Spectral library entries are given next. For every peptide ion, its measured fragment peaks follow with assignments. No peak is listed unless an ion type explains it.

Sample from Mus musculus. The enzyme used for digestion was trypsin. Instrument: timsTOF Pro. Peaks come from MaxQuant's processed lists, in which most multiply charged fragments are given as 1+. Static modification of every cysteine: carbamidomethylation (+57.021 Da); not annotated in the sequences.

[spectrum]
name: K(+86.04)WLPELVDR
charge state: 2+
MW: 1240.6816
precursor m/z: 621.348
(342.20 1) <int(ELV)>;
(373.22 8) <a2>;
(401.22 11) <b2>;
(502.30 1) <y4>;
(514.30 17) <b3>;
(728.39 42) <y6>;
(841.48 21) <y7>;
(1027.56 1) <y8>;
(1241.69 100) <p>
Est. probability: 0.90